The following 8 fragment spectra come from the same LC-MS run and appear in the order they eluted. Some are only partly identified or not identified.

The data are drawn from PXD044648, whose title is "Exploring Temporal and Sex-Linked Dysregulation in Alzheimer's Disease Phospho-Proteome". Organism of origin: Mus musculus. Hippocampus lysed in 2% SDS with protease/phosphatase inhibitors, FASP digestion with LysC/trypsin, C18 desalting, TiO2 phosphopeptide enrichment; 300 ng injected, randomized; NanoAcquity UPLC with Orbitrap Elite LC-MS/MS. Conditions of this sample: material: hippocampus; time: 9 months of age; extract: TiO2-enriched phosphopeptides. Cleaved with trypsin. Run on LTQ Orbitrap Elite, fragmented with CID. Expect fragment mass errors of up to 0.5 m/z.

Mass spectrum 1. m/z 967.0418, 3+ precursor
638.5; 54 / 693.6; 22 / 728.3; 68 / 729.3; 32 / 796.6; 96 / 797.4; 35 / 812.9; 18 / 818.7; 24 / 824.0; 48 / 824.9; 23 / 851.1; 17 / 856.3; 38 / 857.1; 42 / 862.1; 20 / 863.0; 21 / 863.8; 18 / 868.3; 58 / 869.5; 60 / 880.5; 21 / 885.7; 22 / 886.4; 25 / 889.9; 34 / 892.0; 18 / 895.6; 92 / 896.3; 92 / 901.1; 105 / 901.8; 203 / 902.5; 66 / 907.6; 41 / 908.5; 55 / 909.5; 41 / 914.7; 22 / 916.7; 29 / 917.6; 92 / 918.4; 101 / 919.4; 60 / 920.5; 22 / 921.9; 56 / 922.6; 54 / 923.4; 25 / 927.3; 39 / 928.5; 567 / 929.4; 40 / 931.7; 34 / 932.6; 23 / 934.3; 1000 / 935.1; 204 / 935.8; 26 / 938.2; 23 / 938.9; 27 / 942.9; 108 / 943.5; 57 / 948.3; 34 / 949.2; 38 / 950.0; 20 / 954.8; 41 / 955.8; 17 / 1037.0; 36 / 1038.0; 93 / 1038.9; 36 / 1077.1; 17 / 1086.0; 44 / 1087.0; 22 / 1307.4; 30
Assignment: DTDS[+79.9663]TGS[+79.9663]PDRDGMQPSPHEPPYHSK with an M+1 precursor, probability 15% / DT[+79.9663]DSTGS[+79.9663]PDRDGMQPSPHEPPYHSK with an M+1 precursor, probability 10% / DTDST[+79.9663]GS[+79.9663]PDRDGMQPSPHEPPYHSK with an M+1 precursor, probability 5%
What each peak is (first sequence):
638.5; 54 = unknown / 693.6; 22 = unknown / 728.3; 68 = y6 / 729.3; 32 = y6 13C / 796.6; 96 = y14++ / 797.4; 35 = unknown / 812.9; 18 = unknown / 818.7; 24 = unknown / 824.0; 48 = b7 / 824.9; 23 = b7 13C / 851.1; 17 = unknown / 856.3; 38 = unknown / 857.1; 42 = unknown / 862.1; 20 = unknown / 863.0; 21 = unknown / 863.8; 18 = unknown / 868.3; 58 = unknown / 869.5; 60 = unknown / 880.5; 21 = unknown / 885.7; 22 = unknown / 886.4; 25 = unknown / 889.9; 34 = unknown / 892.0; 18 = unknown / 895.6; 92 = unknown / 896.3; 92 = unknown / 901.1; 105 = unknown / 901.8; 203 = unknown / 902.5; 66 = unknown / 907.6; 41 = unknown / 908.5; 55 = unknown / 909.5; 41 = unknown / 914.7; 22 = unknown / 916.7; 29 = unknown / 917.6; 92 = unknown / 918.4; 101 = unknown / 919.4; 60 = unknown / 920.5; 22 = unknown / 921.9; 56 = unknown / 922.6; 54 = unknown / 923.4; 25 = unknown / 927.3; 39 = unknown / 928.5; 567 = y24+++ / 929.4; 40 = unknown / 931.7; 34 = unknown / 932.6; 23 = unknown / 934.3; 1000 = precursor-H3PO4+++ / 935.1; 204 = unknown / 935.8; 26 = unknown / 938.2; 23 = b9-H3PO4 / 938.9; 27 = unknown / 942.9; 108 = unknown / 943.5; 57 = unknown / 948.3; 34 = unknown / 949.2; 38 = unknown / 950.0; 20 = unknown / 954.8; 41 = unknown / 955.8; 17 = unknown / 1037.0; 36 = b19-H3PO4++ / 1038.0; 93 = y18++ / 1038.9; 36 = unknown / 1077.1; 17 = unknown / 1086.0; 44 = unknown / 1087.0; 22 = unknown / 1307.4; 30 = b11

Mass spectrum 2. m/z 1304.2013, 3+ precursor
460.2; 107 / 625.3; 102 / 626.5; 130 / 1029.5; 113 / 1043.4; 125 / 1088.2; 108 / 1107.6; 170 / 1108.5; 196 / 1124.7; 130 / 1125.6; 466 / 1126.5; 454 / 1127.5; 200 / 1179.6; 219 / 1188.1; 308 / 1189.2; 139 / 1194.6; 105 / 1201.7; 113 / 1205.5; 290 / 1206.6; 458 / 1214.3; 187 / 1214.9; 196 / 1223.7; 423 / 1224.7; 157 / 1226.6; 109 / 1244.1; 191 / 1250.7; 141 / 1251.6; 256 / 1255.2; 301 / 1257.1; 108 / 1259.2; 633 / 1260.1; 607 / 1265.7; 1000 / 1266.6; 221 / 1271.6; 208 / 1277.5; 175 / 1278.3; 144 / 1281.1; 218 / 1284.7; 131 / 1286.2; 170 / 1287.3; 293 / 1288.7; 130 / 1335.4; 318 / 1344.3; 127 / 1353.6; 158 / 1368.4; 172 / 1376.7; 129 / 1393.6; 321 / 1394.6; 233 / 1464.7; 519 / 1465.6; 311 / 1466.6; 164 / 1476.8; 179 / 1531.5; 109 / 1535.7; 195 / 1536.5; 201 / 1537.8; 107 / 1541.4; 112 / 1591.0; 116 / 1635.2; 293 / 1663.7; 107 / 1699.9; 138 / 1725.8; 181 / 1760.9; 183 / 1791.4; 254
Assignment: EAQGQEGEEAEEGEEKEEEEGAAATS[+79.9663]PPAEEAASPEK with an M+1 precursor, probability 80% / EAQGQEGEEAEEGEEKEEEEGAAATSPPAEEAAS[+79.9663]PEK with an M+1 precursor, probability 5% / EAQGQEGEEAEEGEEKEEEEGAAAT[+79.9663]SPPAEEAASPEK with an M+1 precursor, probability 5%
Species: Mus musculus
What each peak is (first sequence):
460.2; 107 = y4 / 625.3; 102 = b6-H2O / 626.5; 130 = unknown / 1029.5; 113 = b10 / 1043.4; 125 = unknown / 1088.2; 108 = unknown / 1107.6; 170 = y11-H2O / 1108.5; 196 = y11-NH3 / 1124.7; 130 = unknown / 1125.6; 466 = y11 / 1126.5; 454 = unknown / 1127.5; 200 = unknown / 1179.6; 219 = unknown / 1188.1; 308 = b22++ / 1189.2; 139 = unknown / 1194.6; 105 = y12-H3PO4 or y34+++ / 1201.7; 113 = unknown / 1205.5; 290 = unknown / 1206.6; 458 = unknown / 1214.3; 187 = unknown / 1214.9; 196 = unknown / 1223.7; 423 = b23++ / 1224.7; 157 = unknown / 1226.6; 109 = unknown / 1244.1; 191 = unknown / 1250.7; 141 = unknown / 1251.6; 256 = unknown / 1255.2; 301 = unknown / 1257.1; 108 = unknown / 1259.2; 633 = b24++ / 1260.1; 607 = unknown / 1265.7; 1000 = unknown / 1266.6; 221 = unknown / 1271.6; 208 = precursor-H3PO4+++ / 1277.5; 175 = unknown / 1278.3; 144 = unknown / 1281.1; 218 = unknown / 1284.7; 131 = unknown / 1286.2; 170 = unknown / 1287.3; 293 = unknown / 1288.7; 130 = unknown / 1335.4; 318 = unknown / 1344.3; 127 = b26-H3PO4++ / 1353.6; 158 = unknown / 1368.4; 172 = unknown / 1376.7; 129 = y26++ / 1393.6; 321 = y13 / 1394.6; 233 = y13 13C / 1464.7; 519 = y14 / 1465.6; 311 = y14 13C / 1466.6; 164 = unknown / 1476.8; 179 = y28++ or b29-H3PO4++ / 1531.5; 109 = unknown / 1535.7; 195 = y15 / 1536.5; 201 = y15 13C / 1537.8; 107 = unknown / 1541.4; 112 = y29++ or b30-H3PO4++ / 1591.0; 116 = unknown / 1635.2; 293 = unknown / 1663.7; 107 = y17 / 1699.9; 138 = unknown / 1725.8; 181 = b33++ / 1760.9; 183 = unknown / 1791.4; 254 = y34++

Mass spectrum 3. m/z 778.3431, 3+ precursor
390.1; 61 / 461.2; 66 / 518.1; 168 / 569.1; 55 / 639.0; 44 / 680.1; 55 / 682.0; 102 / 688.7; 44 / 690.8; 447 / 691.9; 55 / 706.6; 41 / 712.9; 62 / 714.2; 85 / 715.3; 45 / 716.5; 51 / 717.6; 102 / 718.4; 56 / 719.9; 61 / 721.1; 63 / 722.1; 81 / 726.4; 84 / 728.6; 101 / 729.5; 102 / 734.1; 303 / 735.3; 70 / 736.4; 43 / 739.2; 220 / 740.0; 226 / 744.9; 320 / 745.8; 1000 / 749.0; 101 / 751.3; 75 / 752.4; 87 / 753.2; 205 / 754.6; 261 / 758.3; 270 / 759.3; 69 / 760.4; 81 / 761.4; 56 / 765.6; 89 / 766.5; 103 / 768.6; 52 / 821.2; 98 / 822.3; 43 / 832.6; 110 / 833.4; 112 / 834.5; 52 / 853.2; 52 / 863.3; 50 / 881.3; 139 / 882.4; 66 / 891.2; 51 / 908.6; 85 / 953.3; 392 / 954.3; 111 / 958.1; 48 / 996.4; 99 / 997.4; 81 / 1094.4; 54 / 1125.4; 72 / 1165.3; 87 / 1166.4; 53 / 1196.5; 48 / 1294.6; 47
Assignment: PVGPVMDDAAPEDSAS[+79.9663]PVSQQR, probability 85%
Bonds covered: 6 of 21; Order not shown by the fragments: P1-A9, P11-D13, S14-A15, P17-V18, S19-R22
What each peak is:
390.1; 61 = unknown / 461.2; 66 = unknown / 518.1; 168 = y4 / 569.1; 55 = unknown / 639.0; 44 = unknown / 680.1; 55 = unknown / 682.0; 102 = unknown / 688.7; 44 = unknown / 690.8; 447 = y12++ / 691.9; 55 = unknown / 706.6; 41 = unknown / 712.9; 62 = y14-H3PO4++ / 714.2; 85 = y6 / 715.3; 45 = y6 13C / 716.5; 51 = unknown / 717.6; 102 = unknown / 718.4; 56 = unknown / 719.9; 61 = unknown / 721.1; 63 = unknown / 722.1; 81 = unknown / 726.4; 84 = y13++ / 728.6; 101 = unknown / 729.5; 102 = unknown / 734.1; 303 = unknown / 735.3; 70 = unknown / 736.4; 43 = unknown / 739.2; 220 = unknown / 740.0; 226 = unknown / 744.9; 320 = unknown / 745.8; 1000 = precursor-H3PO4+++ / 749.0; 101 = unknown / 751.3; 75 = unknown / 752.4; 87 = unknown / 753.2; 205 = unknown / 754.6; 261 = unknown / 758.3; 270 = unknown / 759.3; 69 = unknown / 760.4; 81 = unknown / 761.4; 56 = unknown / 765.6; 89 = unknown / 766.5; 103 = unknown / 768.6; 52 = unknown / 821.2; 98 = unknown / 822.3; 43 = unknown / 832.6; 110 = unknown / 833.4; 112 = unknown / 834.5; 52 = unknown / 853.2; 52 = unknown / 863.3; 50 = y7-H2O / 881.3; 139 = y7 / 882.4; 66 = unknown / 891.2; 51 = unknown / 908.6; 85 = b18++ / 953.3; 392 = b10 / 954.3; 111 = b10 13C / 958.1; 48 = unknown / 996.4; 99 = unknown / 997.4; 81 = unknown / 1094.4; 54 = unknown / 1125.4; 72 = unknown / 1165.3; 87 = unknown / 1166.4; 53 = unknown / 1196.5; 48 = unknown / 1294.6; 47 = b13

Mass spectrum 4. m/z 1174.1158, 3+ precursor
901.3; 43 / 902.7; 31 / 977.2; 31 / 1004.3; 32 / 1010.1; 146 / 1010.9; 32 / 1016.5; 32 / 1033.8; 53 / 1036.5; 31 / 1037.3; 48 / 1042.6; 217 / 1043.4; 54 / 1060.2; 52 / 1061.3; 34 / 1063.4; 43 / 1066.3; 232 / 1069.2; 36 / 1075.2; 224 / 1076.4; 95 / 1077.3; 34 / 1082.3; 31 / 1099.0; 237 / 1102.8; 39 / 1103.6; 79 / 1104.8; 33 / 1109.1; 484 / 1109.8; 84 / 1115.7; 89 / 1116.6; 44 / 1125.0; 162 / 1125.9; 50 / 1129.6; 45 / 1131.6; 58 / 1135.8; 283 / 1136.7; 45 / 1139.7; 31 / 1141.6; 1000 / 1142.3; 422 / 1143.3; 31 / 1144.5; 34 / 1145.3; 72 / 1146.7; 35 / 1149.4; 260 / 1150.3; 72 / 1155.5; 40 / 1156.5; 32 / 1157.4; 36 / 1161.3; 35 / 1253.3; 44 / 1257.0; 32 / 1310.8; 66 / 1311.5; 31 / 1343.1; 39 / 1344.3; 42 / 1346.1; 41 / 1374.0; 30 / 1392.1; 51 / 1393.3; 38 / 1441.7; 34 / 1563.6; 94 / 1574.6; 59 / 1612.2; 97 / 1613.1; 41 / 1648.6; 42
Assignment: LLAPEDVKQS[+79.9663]PDEFC[+57.0215]HS[+79.9663]DFEDASQGS[+79.9663]DTR, probability 45% / LLAPEDVKQS[+79.9663]PDEFC[+57.0215]HS[+79.9663]DFEDAS[+79.9663]QGSDTR, probability 25% / LLAPEDVKQS[+79.9663]PDEFC[+57.0215]HS[+79.9663]DFEDASQGSDT[+79.9663]R, probability 20%
Species: Mus musculus
What each peak is (first sequence):
901.3; 43 = y8 / 902.7; 31 = unknown / 977.2; 31 = unknown / 1004.3; 32 = unknown / 1010.1; 146 = y16++ / 1010.9; 32 = unknown / 1016.5; 32 = y9 / 1033.8; 53 = unknown / 1036.5; 31 = unknown / 1037.3; 48 = unknown / 1042.6; 217 = y26-H3PO4+++ or y25+++ / 1043.4; 54 = unknown / 1060.2; 52 = unknown / 1061.3; 34 = unknown / 1063.4; 43 = unknown / 1066.3; 232 = unknown / 1069.2; 36 = unknown / 1075.2; 224 = y26+++ / 1076.4; 95 = unknown / 1077.3; 34 = unknown / 1082.3; 31 = unknown / 1099.0; 237 = y27+++ / 1102.8; 39 = unknown / 1103.6; 79 = unknown / 1104.8; 33 = unknown / 1109.1; 484 = unknown / 1109.8; 84 = unknown / 1115.7; 89 = unknown / 1116.6; 44 = unknown / 1125.0; 162 = unknown / 1125.9; 50 = unknown / 1129.6; 45 = unknown / 1131.6; 58 = unknown / 1135.8; 283 = unknown / 1136.7; 45 = unknown / 1139.7; 31 = b19-H3PO4++ / 1141.6; 1000 = precursor-H3PO4+++ / 1142.3; 422 = unknown / 1143.3; 31 = unknown / 1144.5; 34 = unknown / 1145.3; 72 = y10 / 1146.7; 35 = unknown / 1149.4; 260 = unknown / 1150.3; 72 = unknown / 1155.5; 40 = unknown / 1156.5; 32 = unknown / 1157.4; 36 = unknown / 1161.3; 35 = unknown / 1253.3; 44 = unknown / 1257.0; 32 = unknown / 1310.8; 66 = unknown / 1311.5; 31 = unknown / 1343.1; 39 = y22-H3PO4++ / 1344.3; 42 = unknown / 1346.1; 41 = b22++ / 1374.0; 30 = unknown / 1392.1; 51 = y22++ / 1393.3; 38 = unknown / 1441.7; 34 = unknown / 1563.6; 94 = y25++ / 1574.6; 59 = unknown / 1612.2; 97 = y26++ / 1613.1; 41 = unknown / 1648.6; 42 = unknown

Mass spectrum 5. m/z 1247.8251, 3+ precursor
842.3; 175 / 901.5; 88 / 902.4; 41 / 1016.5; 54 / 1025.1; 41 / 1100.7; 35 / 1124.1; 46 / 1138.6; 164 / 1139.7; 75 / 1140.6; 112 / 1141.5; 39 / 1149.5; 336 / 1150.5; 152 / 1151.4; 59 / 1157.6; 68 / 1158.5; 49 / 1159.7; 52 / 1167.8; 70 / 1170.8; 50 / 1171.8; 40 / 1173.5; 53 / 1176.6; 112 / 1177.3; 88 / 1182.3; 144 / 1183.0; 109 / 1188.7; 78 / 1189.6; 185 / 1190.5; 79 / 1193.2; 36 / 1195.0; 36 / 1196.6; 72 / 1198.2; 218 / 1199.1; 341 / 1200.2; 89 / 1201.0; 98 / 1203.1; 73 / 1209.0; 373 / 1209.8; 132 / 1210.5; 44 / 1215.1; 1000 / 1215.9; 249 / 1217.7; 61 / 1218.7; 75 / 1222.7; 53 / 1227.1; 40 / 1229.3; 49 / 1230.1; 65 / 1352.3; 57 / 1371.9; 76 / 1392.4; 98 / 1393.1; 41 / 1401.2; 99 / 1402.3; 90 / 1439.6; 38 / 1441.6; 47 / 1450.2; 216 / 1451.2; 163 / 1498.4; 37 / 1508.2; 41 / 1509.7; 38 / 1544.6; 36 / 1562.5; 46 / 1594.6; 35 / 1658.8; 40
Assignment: SSHQDATDPEALWGVHQTEADS[+79.9663]TS[+79.9663]EGPEDEAQR with an M+1 precursor, probability 25% / SSHQDATDPEALWGVHQTEADST[+79.9663]S[+79.9663]EGPEDEAQR with an M+1 precursor, probability 15% / SSHQDATDPEALWGVHQT[+79.9663]EADS[+79.9663]TSEGPEDEAQR with an M+1 precursor, probability 15% / SSHQDATDPEALWGVHQTEADS[+79.9663]T[+79.9663]SEGPEDEAQR with an M+1 precursor, probability 10%
What each peak is (first sequence):
842.3; 175 = b8 / 901.5; 88 = y8 / 902.4; 41 = y8 13C / 1016.5; 54 = unknown / 1025.1; 41 = y18-H3PO4++ / 1100.7; 35 = unknown / 1124.1; 46 = unknown / 1138.6; 164 = b21++ / 1139.7; 75 = unknown / 1140.6; 112 = unknown / 1141.5; 39 = unknown / 1149.5; 336 = unknown / 1150.5; 152 = unknown / 1151.4; 59 = unknown / 1157.6; 68 = unknown / 1158.5; 49 = unknown / 1159.7; 52 = unknown / 1167.8; 70 = unknown / 1170.8; 50 = unknown / 1171.8; 40 = unknown / 1173.5; 53 = unknown / 1176.6; 112 = unknown / 1177.3; 88 = unknown / 1182.3; 144 = unknown / 1183.0; 109 = unknown / 1188.7; 78 = unknown / 1189.6; 185 = b32+++ or y31+++ / 1190.5; 79 = unknown / 1193.2; 36 = unknown / 1195.0; 36 = unknown / 1196.6; 72 = unknown / 1198.2; 218 = unknown / 1199.1; 341 = unknown / 1200.2; 89 = unknown / 1201.0; 98 = unknown / 1203.1; 73 = unknown / 1209.0; 373 = unknown / 1209.8; 132 = unknown / 1210.5; 44 = unknown / 1215.1; 1000 = precursor-H3PO4+++ / 1215.9; 249 = unknown / 1217.7; 61 = unknown / 1218.7; 75 = unknown / 1222.7; 53 = unknown / 1227.1; 40 = unknown / 1229.3; 49 = unknown / 1230.1; 65 = unknown / 1352.3; 57 = unknown / 1371.9; 76 = b25-H3PO4++ / 1392.4; 98 = unknown / 1393.1; 41 = unknown / 1401.2; 99 = y25-H3PO4++ / 1402.3; 90 = unknown / 1439.6; 38 = unknown / 1441.6; 47 = unknown / 1450.2; 216 = y25++ / 1451.2; 163 = unknown / 1498.4; 37 = unknown / 1508.2; 41 = unknown / 1509.7; 38 = unknown / 1544.6; 36 = y28-H3PO4++ / 1562.5; 46 = unknown / 1594.6; 35 = b15 / 1658.8; 40 = unknown

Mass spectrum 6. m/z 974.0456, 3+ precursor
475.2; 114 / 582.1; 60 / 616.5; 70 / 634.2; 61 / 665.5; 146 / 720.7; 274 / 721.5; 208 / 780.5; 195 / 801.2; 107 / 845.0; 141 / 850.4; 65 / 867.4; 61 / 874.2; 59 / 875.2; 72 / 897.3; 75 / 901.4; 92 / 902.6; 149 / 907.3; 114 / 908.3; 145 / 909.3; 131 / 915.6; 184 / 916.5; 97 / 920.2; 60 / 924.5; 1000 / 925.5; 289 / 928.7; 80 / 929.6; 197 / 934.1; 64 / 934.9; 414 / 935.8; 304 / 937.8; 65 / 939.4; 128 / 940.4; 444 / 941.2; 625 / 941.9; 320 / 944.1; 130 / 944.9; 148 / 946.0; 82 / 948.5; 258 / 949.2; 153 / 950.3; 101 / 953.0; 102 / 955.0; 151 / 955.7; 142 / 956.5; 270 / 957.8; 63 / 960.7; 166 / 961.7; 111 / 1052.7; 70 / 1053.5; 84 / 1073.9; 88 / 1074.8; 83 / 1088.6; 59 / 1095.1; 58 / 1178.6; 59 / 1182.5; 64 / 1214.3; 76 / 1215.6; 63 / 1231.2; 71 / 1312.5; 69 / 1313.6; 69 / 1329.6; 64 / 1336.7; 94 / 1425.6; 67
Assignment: DVM[+15.9949]S[+79.9663]DETNNEETES[+79.9663]PSQEFVNITK with an M+1 precursor, probability 65% / DVM[+15.9949]SDET[+79.9663]NNEETES[+79.9663]PSQEFVNITK with an M+1 precursor, probability 10% / DVM[+15.9949]S[+79.9663]DETNNEETESPS[+79.9663]QEFVNITK with an M+1 precursor, probability 10%
Species: Mus musculus
What each peak is (first sequence):
475.2; 114 = y4 / 582.1; 60 = y10++ / 616.5; 70 = unknown / 634.2; 61 = unknown / 665.5; 146 = y11++ / 720.7; 274 = unknown / 721.5; 208 = unknown / 780.5; 195 = y13++ / 801.2; 107 = unknown / 845.0; 141 = y14++ / 850.4; 65 = y7 / 867.4; 61 = unknown / 874.2; 59 = b7 / 875.2; 72 = unknown / 897.3; 75 = unknown / 901.4; 92 = unknown / 902.6; 149 = unknown / 907.3; 114 = unknown / 908.3; 145 = unknown / 909.3; 131 = unknown / 915.6; 184 = unknown / 916.5; 97 = unknown / 920.2; 60 = unknown / 924.5; 1000 = unknown / 925.5; 289 = unknown / 928.7; 80 = unknown / 929.6; 197 = unknown / 934.1; 64 = unknown / 934.9; 414 = unknown / 935.8; 304 = unknown / 937.8; 65 = unknown / 939.4; 128 = unknown / 940.4; 444 = unknown / 941.2; 625 = precursor-H3PO4+++ / 941.9; 320 = unknown / 944.1; 130 = unknown / 944.9; 148 = unknown / 946.0; 82 = unknown / 948.5; 258 = unknown / 949.2; 153 = unknown / 950.3; 101 = unknown / 953.0; 102 = unknown / 955.0; 151 = unknown / 955.7; 142 = unknown / 956.5; 270 = unknown / 957.8; 63 = unknown / 960.7; 166 = unknown / 961.7; 111 = unknown / 1052.7; 70 = unknown / 1053.5; 84 = unknown / 1073.9; 88 = y18++ / 1074.8; 83 = unknown / 1088.6; 59 = unknown / 1095.1; 58 = unknown / 1178.6; 59 = unknown / 1182.5; 64 = unknown / 1214.3; 76 = unknown / 1215.6; 63 = unknown / 1231.2; 71 = unknown / 1312.5; 69 = y11-NH3 / 1313.6; 69 = y11-NH3 13C / 1329.6; 64 = y11 / 1336.7; 94 = b22++ / 1425.6; 67 = unknown

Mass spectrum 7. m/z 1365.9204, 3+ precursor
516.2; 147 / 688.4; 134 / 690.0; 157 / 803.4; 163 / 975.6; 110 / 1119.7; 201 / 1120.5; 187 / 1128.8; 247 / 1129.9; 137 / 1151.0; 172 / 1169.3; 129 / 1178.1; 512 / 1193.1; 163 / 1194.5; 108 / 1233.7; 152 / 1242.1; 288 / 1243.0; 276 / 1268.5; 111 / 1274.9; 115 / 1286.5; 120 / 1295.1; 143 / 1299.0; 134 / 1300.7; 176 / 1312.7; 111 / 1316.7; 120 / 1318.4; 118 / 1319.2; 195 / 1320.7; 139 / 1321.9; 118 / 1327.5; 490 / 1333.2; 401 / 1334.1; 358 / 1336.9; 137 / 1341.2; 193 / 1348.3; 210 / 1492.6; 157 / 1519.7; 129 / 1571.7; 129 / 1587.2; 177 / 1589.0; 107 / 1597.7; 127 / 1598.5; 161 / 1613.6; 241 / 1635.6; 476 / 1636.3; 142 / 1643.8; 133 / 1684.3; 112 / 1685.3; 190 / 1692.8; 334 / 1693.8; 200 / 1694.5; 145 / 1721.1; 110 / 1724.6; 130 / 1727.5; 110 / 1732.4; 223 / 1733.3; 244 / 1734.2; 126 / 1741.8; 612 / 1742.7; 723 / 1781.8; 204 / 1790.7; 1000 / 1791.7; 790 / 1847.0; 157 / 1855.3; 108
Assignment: DSALEPVN[+0.9840]GEVMDAALKPS[+79.9663]LT[+79.9663]TEDEDSTSEGLEEDLK, probability 90%
Bonds covered: 11 of 36; Species: Mus musculus; Order not shown by the fragments: S2-L4, G9-V11, M12-L16, P18-E30, G31-L32, E33-K37
What each peak is:
516.2; 147 = b5 / 688.4; 134 = unknown / 690.0; 157 = unknown / 803.4; 163 = y7 / 975.6; 110 = unknown / 1119.7; 201 = unknown / 1120.5; 187 = unknown / 1128.8; 247 = unknown / 1129.9; 137 = unknown / 1151.0; 172 = unknown / 1169.3; 129 = unknown / 1178.1; 512 = y20++ / 1193.1; 163 = unknown / 1194.5; 108 = y32+++ / 1233.7; 152 = unknown / 1242.1; 288 = y21++ / 1243.0; 276 = unknown / 1268.5; 111 = unknown / 1274.9; 115 = unknown / 1286.5; 120 = unknown / 1295.1; 143 = unknown / 1299.0; 134 = y22++ or y35+++ / 1300.7; 176 = unknown / 1312.7; 111 = unknown / 1316.7; 120 = unknown / 1318.4; 118 = unknown / 1319.2; 195 = unknown / 1320.7; 139 = y24-H3PO4++ / 1321.9; 118 = unknown / 1327.5; 490 = y36+++ / 1333.2; 401 = precursor-H3PO4+++ / 1334.1; 358 = unknown / 1336.9; 137 = unknown / 1341.2; 193 = unknown / 1348.3; 210 = unknown / 1492.6; 157 = y26++ / 1519.7; 129 = unknown / 1571.7; 129 = unknown / 1587.2; 177 = unknown / 1589.0; 107 = unknown / 1597.7; 127 = unknown / 1598.5; 161 = unknown / 1613.6; 241 = b16 / 1635.6; 476 = y29++ / 1636.3; 142 = unknown / 1643.8; 133 = y30-H3PO4++ / 1684.3; 112 = unknown / 1685.3; 190 = unknown / 1692.8; 334 = y30++ / 1693.8; 200 = unknown / 1694.5; 145 = unknown / 1721.1; 110 = unknown / 1724.6; 130 = unknown / 1727.5; 110 = unknown / 1732.4; 223 = b32++ / 1733.3; 244 = unknown / 1734.2; 126 = unknown / 1741.8; 612 = b17 / 1742.7; 723 = y31++ / 1781.8; 204 = unknown / 1790.7; 1000 = y32++ / 1791.7; 790 = unknown / 1847.0; 157 = unknown / 1855.3; 108 = y33++

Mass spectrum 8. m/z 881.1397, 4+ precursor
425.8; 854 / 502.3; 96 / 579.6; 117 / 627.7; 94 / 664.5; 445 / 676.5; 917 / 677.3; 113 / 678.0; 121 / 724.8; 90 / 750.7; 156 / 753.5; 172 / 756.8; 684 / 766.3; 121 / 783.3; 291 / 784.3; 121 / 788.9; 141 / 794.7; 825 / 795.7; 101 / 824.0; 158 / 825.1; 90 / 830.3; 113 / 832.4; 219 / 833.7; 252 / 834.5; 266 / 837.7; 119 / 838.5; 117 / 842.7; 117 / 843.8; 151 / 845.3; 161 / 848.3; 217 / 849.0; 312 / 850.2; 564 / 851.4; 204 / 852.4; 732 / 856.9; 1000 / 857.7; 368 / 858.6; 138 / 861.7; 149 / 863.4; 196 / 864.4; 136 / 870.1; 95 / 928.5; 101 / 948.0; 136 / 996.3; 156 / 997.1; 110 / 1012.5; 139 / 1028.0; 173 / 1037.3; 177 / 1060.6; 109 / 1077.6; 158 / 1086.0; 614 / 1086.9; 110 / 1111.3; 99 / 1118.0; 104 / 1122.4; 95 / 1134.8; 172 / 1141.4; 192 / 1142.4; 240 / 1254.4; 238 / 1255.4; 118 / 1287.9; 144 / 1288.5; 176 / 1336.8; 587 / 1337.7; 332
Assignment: GSS[+79.9663]IHS[+79.9663]GPEELPT[+79.9663]PPEPAFPPPPLPPWASHR, probability 25% / GS[+79.9663]SIHS[+79.9663]GPEELPT[+79.9663]PPEPAFPPPPLPPWASHR, probability 25% / GS[+79.9663]S[+79.9663]IHSGPEELPT[+79.9663]PPEPAFPPPPLPPWASHR, probability 20% / GS[+79.9663]S[+79.9663]IHS[+79.9663]GPEELPTPPEPAFPPPPLPPWASHR, probability 5%
What each peak is (first sequence):
425.8; 854 = y7++ / 502.3; 96 = unknown / 579.6; 117 = unknown / 627.7; 94 = unknown / 664.5; 445 = unknown / 676.5; 917 = y12++ or b12++ / 677.3; 113 = unknown / 678.0; 121 = unknown / 724.8; 90 = unknown / 750.7; 156 = unknown / 753.5; 172 = y6 / 756.8; 684 = y20+++ / 766.3; 121 = b14-H3PO4++ / 783.3; 291 = unknown / 784.3; 121 = unknown / 788.9; 141 = unknown / 794.7; 825 = y21+++ / 795.7; 101 = unknown / 824.0; 158 = unknown / 825.1; 90 = unknown / 830.3; 113 = unknown / 832.4; 219 = y7-H2O / 833.7; 252 = unknown / 834.5; 266 = unknown / 837.7; 119 = y22+++ / 838.5; 117 = unknown / 842.7; 117 = unknown / 843.8; 151 = unknown / 845.3; 161 = unknown / 848.3; 217 = unknown / 849.0; 312 = unknown / 850.2; 564 = y7 / 851.4; 204 = y7 13C / 852.4; 732 = unknown / 856.9; 1000 = precursor-H3PO4++++ / 857.7; 368 = unknown / 858.6; 138 = unknown / 861.7; 149 = unknown / 863.4; 196 = unknown / 864.4; 136 = unknown / 870.1; 95 = unknown / 928.5; 101 = b16++ / 948.0; 136 = unknown / 996.3; 156 = unknown / 997.1; 110 = unknown / 1012.5; 139 = b18++ / 1028.0; 173 = unknown / 1037.3; 177 = unknown / 1060.6; 109 = y9 / 1077.6; 158 = unknown / 1086.0; 614 = b19++ or y19++ / 1086.9; 110 = unknown / 1111.3; 99 = unknown / 1118.0; 104 = unknown / 1122.4; 95 = unknown / 1134.8; 172 = y20++ or b20++ / 1141.4; 192 = b10 / 1142.4; 240 = unknown / 1254.4; 238 = b11 or y11 / 1255.4; 118 = unknown / 1287.9; 144 = unknown / 1288.5; 176 = unknown / 1336.8; 587 = b24++ / 1337.7; 332 = unknown